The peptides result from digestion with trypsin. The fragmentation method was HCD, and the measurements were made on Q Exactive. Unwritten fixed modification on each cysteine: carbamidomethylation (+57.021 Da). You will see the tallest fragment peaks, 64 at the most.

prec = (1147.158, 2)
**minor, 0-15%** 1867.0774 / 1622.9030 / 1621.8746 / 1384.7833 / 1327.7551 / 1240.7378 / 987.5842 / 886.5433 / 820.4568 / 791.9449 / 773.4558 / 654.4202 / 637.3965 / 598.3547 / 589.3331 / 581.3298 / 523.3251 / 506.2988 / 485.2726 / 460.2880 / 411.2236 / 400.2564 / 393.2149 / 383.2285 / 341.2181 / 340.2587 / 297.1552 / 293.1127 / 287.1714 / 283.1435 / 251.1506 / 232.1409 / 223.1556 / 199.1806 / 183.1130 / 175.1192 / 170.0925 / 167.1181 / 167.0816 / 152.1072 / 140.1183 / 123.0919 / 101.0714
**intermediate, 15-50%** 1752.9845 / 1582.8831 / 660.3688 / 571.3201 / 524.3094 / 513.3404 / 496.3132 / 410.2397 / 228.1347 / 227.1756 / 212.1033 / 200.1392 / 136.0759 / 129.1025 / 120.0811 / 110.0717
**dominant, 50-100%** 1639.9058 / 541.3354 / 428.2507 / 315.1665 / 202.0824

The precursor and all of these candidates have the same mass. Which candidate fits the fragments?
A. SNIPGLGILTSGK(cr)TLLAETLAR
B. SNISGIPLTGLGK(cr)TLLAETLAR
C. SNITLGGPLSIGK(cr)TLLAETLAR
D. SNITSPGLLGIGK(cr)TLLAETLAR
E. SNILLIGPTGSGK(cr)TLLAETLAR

Result: E, SNILLIGPTGSGK(cr)TLLAETLAR. For the b and y ions, the match counts are 11 for A, 10 for B, 10 for C, 10 for D and 20 for E.

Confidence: 0.99
Ions assigned: y1+ (175.1192); int. IL-CO (199.1806); int. NI-CO (200.1392); b2+ (202.0824); int. IL (227.1756); int. NI (228.1347); a3+ (287.1714); b3-H2O+ (297.1552); b3+ (315.1665); int. ILL (340.2587); int. NIL (341.2181); a4+ (400.2564); b4-H2O+ (410.2397); b4-NH3+ (411.2236); b4+ (428.2507); y4+ (460.2880); a5+ (513.3404); b5-H2O+ (523.3251); b5-NH3+ (524.3094); b5+ (541.3354); y5-H2O+ (571.3201); y5+ (589.3331); b6-NH3+ (637.3965); b6+ (654.4202); y6+ (660.3688); y7+ (773.4558); y15++ (791.9449); y16++ (820.4568); y8+ (886.5433); y9+ (987.5842); y11+ (1240.7378); y12+ (1327.7551); y13+ (1384.7833); y15+ (1582.8831); y16+ (1639.9058); y17+ (1752.9845)